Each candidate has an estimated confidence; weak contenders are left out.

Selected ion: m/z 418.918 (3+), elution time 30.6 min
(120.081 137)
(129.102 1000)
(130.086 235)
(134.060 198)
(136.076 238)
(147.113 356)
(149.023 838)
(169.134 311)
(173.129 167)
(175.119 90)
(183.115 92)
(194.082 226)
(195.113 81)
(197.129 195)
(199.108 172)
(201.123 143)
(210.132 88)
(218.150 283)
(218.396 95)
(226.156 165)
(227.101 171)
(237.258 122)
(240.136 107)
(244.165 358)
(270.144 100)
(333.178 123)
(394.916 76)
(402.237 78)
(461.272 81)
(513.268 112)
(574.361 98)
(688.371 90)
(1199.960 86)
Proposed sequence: KPVEQVLKDAK - 99%
Chemical formula: C56H99N15O17
Calculated monoisotopic mass: 1253.7343 Da
Matched intensity: 37%
Bonds covered: 6 of 10
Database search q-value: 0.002
Specificity: one end was not made by the enzyme
Explained peaks: y1-H2O = 129.102, y1-NH3 = 130.086, y1 = 147.113, y2-NH3 = 201.123, y2 = 218.150, b2 = 226.156, y3 = 333.178, y4 = 461.272, y5 = 574.361

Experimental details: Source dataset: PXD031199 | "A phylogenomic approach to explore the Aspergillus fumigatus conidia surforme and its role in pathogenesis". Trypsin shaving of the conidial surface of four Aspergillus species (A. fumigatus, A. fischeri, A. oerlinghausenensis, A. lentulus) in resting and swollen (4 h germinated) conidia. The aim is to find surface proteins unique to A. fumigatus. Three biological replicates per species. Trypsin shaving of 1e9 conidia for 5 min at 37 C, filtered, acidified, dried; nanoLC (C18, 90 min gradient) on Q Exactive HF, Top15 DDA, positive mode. The sample: material: conidial surface peptides (trypsin shaving); medium: potato dextrose agar. The peptides come from proteins digested with trypsin. Note that the instrument was Q Exactive HF.